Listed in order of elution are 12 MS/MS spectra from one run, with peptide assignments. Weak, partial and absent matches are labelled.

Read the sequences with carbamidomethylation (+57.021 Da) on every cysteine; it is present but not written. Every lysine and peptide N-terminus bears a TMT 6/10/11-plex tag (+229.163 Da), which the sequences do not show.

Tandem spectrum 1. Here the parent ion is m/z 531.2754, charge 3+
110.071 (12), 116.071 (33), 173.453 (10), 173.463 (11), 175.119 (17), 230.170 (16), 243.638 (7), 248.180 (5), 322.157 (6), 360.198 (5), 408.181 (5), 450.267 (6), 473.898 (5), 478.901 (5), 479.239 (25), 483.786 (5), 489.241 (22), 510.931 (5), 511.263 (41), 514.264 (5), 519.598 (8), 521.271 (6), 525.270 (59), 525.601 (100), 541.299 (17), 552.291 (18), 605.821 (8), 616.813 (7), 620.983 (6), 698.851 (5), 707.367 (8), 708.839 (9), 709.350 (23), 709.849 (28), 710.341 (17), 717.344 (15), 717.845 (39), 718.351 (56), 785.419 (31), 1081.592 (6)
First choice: no confident match

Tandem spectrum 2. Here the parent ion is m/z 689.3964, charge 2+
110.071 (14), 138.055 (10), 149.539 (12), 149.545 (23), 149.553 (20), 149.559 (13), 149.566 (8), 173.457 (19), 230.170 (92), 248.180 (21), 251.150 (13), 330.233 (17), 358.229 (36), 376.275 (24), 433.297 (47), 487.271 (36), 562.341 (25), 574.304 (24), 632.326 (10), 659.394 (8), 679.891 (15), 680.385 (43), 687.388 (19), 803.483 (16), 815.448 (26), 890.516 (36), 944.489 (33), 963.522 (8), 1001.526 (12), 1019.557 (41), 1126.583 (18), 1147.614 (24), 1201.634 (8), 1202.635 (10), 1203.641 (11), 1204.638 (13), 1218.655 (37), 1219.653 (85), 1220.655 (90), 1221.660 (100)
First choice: QESLQEGK via the M+1 peak (0.99)
Explained peaks: 230.170 whole tag; 433.297 y2; 680.385 precursor-NH3²⁺; 1019.557 y7; 890.516 y6; 487.271 b2; 358.229 b1; 944.489 b6; 815.448 b5; 562.341 y3; 574.304 b3; 376.275 y1; 687.388 b4; 330.233 a1; 803.483 y5; 679.891 precursor-H2O²⁺; 659.394 a4

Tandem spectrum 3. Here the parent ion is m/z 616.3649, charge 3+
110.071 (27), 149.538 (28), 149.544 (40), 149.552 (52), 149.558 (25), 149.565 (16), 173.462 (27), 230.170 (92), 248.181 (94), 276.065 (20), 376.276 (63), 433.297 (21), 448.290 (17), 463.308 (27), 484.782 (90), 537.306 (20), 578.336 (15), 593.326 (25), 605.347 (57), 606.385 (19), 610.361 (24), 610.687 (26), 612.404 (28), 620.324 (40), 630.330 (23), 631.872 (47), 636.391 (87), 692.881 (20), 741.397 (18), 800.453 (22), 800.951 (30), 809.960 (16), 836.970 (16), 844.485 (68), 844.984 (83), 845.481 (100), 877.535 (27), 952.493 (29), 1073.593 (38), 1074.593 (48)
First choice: HKEDLQPYK via the M+2 peak (0.25)
Explained peaks: 230.170 whole tag; 484.782 b4²⁺; 636.391 y3; 376.276 y1; 605.347 b6²⁺; 877.535 y5; 110.071 immonium H

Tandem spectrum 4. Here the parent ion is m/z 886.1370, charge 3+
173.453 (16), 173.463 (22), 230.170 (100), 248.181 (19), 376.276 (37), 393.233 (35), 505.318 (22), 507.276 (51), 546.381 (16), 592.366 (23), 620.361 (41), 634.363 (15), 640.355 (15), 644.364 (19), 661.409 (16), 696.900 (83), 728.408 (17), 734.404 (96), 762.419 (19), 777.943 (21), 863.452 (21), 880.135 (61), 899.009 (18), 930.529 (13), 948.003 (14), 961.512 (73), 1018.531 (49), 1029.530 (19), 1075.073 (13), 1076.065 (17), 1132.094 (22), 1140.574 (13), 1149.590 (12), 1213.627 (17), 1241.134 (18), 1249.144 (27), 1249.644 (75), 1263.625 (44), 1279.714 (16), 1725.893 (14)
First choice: YNINPVSMDICKQEEK via the M+1 peak (0.99)
Explained peaks: 230.170 whole tag; 734.404 b4; 696.900 y7²⁺; 961.512 y12²⁺; 880.135 precursor-NH3³⁺; 507.276 b2; 1018.531 y13²⁺; 1263.625 b9; 620.361 b3; 376.276 y1; 393.233 b1; 592.366 a3; 1132.094 y15²⁺; 505.318 y2; 863.452 y10²⁺; 762.419 y4; 1279.714 y6; 634.363 y3; 640.355 y6²⁺; 1725.893 y10; 1140.574 b15²⁺; 1075.073 y14²⁺; 930.529 b6

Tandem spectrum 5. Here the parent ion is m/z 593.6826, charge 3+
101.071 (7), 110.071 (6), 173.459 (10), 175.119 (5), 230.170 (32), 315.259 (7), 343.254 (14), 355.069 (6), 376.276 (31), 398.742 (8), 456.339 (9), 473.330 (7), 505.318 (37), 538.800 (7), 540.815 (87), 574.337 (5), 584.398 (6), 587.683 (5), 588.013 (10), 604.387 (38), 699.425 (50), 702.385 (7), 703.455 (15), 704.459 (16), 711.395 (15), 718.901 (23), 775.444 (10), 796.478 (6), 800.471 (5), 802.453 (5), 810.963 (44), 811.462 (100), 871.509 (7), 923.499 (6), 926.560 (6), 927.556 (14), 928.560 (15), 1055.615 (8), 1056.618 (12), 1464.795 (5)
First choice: no peptide assigned

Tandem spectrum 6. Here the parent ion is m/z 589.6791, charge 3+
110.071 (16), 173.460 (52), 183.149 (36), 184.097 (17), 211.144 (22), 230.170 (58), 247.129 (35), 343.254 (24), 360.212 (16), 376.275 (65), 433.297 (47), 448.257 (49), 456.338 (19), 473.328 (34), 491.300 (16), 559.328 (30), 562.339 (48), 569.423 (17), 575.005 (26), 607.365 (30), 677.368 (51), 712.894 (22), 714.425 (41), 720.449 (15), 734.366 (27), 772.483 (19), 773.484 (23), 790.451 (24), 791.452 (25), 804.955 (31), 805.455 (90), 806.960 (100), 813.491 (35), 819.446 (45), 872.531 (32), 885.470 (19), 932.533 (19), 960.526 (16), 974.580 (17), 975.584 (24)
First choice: unassigned

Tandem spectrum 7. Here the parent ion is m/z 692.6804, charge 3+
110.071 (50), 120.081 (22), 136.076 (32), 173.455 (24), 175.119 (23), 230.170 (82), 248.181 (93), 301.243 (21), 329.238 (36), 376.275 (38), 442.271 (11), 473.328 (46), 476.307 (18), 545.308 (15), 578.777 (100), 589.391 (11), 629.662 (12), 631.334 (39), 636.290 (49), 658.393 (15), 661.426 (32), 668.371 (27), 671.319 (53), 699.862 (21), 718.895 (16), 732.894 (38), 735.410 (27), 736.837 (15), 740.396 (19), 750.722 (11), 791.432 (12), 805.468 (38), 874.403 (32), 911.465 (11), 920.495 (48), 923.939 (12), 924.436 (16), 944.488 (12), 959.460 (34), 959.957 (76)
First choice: VFITDDFHDMMPK with a sodium ion in place of a proton (+21.982 Da) (unlocalised) (0.90)
Explained peaks: 578.777 y7²⁺; 230.170 whole tag; 671.319 b9²⁺; 110.071 immonium H; 636.290 y8²⁺; 920.495 b6; 473.328 y2; 805.468 b5; 376.275 y1; 329.238 b1; 874.403 y12²⁺; 735.410 y4; 120.081 immonium F; 301.243 a1; 476.307 b2; 736.837 b10²⁺; 589.391 b3

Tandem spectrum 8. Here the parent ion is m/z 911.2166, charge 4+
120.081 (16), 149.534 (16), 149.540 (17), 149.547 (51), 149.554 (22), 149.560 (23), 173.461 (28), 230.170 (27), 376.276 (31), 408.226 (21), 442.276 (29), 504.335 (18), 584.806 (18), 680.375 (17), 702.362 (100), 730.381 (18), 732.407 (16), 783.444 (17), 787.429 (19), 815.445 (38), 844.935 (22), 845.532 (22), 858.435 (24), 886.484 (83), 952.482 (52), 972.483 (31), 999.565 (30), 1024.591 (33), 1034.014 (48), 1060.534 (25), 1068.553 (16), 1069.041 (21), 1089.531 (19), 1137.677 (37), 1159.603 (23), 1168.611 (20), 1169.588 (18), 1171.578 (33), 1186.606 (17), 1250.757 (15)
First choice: ELEEQNLTLFQYSQDVDENLEEVNKR via the M+1 peak (0.90)
Explained peaks: 952.482 y14²⁺; 1034.014 y15²⁺; 1171.578 y17²⁺; 972.483 b6; 230.170 whole tag; 858.435 b5; 844.935 y12²⁺; 1168.611 b8-H2O; 1089.531 y16-NH3²⁺; 787.429 y11²⁺; 730.381 b4; 1169.588 b8-NH3; 1186.606 b8; 680.375 y9²⁺; 120.081 immonium F

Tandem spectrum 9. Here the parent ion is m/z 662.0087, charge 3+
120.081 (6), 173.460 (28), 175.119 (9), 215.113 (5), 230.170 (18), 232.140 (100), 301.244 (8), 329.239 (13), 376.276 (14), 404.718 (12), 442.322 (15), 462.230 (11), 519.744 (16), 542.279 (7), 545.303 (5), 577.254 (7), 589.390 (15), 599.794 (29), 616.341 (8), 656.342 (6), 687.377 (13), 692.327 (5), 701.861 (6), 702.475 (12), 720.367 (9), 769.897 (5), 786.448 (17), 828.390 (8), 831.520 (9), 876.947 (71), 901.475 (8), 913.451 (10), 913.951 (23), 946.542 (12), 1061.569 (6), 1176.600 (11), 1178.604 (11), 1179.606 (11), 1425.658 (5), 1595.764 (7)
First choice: VIFLEDDDVAAVVDGR plus a sodium ion in place of a proton (+21.982 Da), site not determined (0.90)
Explained peaks: 232.140 y2; 230.170 whole tag; 786.448 y8; 519.744 y10²⁺; 442.322 b2; 589.390 b3; 687.377 y7; 329.239 b1; 946.542 b6; 702.475 b4; 462.230 y9²⁺; 175.119 y1; 831.520 b5; 616.341 y6; 828.390 y15²⁺; 301.244 a1; 577.254 y11²⁺; 1061.569 b7; 656.342 precursor-NH3³⁺; 120.081 immonium F; 545.303 y5; 215.113 y2-NH3

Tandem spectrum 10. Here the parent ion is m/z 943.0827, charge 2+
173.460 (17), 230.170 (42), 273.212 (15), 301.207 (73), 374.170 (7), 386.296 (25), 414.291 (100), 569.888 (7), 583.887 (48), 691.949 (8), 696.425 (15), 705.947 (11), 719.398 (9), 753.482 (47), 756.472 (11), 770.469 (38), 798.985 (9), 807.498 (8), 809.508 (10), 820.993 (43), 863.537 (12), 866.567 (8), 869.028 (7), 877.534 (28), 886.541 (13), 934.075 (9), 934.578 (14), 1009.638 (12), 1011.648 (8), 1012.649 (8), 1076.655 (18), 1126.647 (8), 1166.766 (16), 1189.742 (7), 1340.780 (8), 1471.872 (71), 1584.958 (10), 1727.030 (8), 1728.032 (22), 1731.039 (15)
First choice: ALPGQLKPFETLL (0.99)
Explained peaks: 414.291 b2; 301.207 b1; 1471.872 y11; 583.887 b7²⁺; 753.482 int. PGQLK; 820.993 b11²⁺; 230.170 whole tag; 770.469 b10²⁺; 877.534 b12²⁺; 386.296 a2; 1076.655 y7; 1166.766 b7; 273.212 a1; 696.425 b5; 934.578 precursor-H2O²⁺ iso1; 705.947 b9²⁺; 1584.958 y12; 809.508 b6; 934.075 precursor-H2O²⁺; 719.398 y6; 869.028 b12-NH3²⁺; 374.170 int. PFE; 1189.742 y8

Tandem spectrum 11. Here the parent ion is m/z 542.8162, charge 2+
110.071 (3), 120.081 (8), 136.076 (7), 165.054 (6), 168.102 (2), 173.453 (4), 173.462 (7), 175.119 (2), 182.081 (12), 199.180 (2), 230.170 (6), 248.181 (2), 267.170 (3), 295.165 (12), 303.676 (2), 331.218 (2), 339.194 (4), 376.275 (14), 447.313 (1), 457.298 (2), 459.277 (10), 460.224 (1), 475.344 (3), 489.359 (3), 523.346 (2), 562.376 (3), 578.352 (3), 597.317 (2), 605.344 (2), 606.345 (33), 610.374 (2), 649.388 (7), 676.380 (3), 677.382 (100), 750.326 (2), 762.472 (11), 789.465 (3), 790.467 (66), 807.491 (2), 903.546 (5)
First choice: TGAFALLY (0.99)
Explained peaks: 677.382 b5; 790.467 b6; 606.345 b4; 182.081 y1; 295.165 y2; 762.472 a6; 459.277 b3; 120.081 immonium F; 136.076 immonium Y; 649.388 a5; 230.170 whole tag; 903.546 b7; 578.352 a4; 331.218 b1

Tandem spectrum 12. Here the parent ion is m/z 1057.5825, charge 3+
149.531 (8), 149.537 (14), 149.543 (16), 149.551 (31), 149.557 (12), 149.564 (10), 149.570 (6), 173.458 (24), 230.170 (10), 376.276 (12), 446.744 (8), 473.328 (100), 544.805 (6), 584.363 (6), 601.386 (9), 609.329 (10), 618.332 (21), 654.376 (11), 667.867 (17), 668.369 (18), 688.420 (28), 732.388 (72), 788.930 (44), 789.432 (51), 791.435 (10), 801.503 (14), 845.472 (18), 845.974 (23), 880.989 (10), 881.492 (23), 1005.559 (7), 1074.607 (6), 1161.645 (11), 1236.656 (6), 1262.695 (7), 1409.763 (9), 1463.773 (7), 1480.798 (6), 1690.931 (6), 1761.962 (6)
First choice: NNPVHTLTEVELLAFTSCLLSQPK via the M+1 peak (0.99)
Explained peaks: 473.328 y2; 732.388 b11²⁺; 789.432 b12²⁺ iso1; 788.930 b12²⁺; 688.420 y4; 845.974 b13²⁺ iso1; 881.492 b14²⁺ iso1; 618.332 b9²⁺; 845.472 b13²⁺; 668.369 b10²⁺ iso1; 667.867 b10²⁺; 801.503 y5; 376.276 y1; 654.376 b4; 1161.645 y8; 880.989 b14²⁺; 230.170 whole tag; 791.435 b5; 609.329 b9-H2O²⁺; 601.386 y3; 1409.763 y10; 446.744 b6²⁺; 1005.559 b7; 1463.773 b11; 1262.695 y9; 1480.798 y11; 1074.607 y7; 584.363 y3-NH3; 544.805 b8-H2O²⁺

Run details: Origin (species): Homo sapiens. The study asks why semen from a short ejaculatory abstinence gives better sperm quality and IVF outcomes. Normal men gave a semen sample after 3–7 days of abstinence and a second one after 1–3 hours, and sperm proteomes and protein lysine modifications were compared between the two abstinence periods. Sample conditions: material: sperm from semen; clinical group: normal. Protease: trypsin. The fragmentation method was HCD, and the measurements were made on Orbitrap Fusion.